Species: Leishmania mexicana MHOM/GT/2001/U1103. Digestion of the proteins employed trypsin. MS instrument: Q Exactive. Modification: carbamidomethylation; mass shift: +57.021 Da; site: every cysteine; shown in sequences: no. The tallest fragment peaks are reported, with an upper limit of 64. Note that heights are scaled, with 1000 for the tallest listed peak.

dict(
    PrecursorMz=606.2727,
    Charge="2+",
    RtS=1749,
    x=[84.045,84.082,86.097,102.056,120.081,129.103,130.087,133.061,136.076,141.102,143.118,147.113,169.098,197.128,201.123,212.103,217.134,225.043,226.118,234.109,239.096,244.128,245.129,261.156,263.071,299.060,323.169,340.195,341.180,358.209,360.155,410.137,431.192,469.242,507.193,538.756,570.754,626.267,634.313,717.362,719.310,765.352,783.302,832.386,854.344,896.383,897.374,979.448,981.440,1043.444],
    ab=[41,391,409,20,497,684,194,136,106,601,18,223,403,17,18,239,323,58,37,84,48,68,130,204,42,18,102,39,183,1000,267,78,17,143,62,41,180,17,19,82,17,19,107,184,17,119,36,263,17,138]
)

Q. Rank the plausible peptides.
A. APFDM(+15.99)FEPNK
How sure: 99%

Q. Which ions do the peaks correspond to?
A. {"84.05": "immonium E-H2O", "84.08": "immonium K-NH3", "102.06": "immonium E", "120.08": "immonium F", "129.10": "y1-H2O", "130.09": "y1-NH3", "141.10": "a2", "147.11": "y1", "169.10": "b2", "212.10": "internal-PN", "217.13": "internal-PF-CO", "244.13": "y2-NH3", "245.13": "internal-PF", "261.16": "y2", "263.07": "internal-DM(+15.99)", "340.20": "y3-H2O", "341.18": "y3-NH3", "358.21": "y3", "360.16": "internal-PFD", "410.14": "internal-FDM(+15.99)", "431.19": "b4", "469.24": "y4-H2O", "507.19": "internal-PFDM(+15.99)", "538.76": "y9-CH4SO++", "570.75": "y9++", "634.31": "y5", "783.30": "internal-PFDM(+15.99)FE", "832.39": "y7-CH4SO", "854.34": "b7", "896.38": "y7", "979.45": "y8-CH4SO", "1043.44": "y8"}

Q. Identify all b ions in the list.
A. b2, b4 and b7.

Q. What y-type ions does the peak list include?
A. y1, y2, y3, y5, y7, y8 and y9.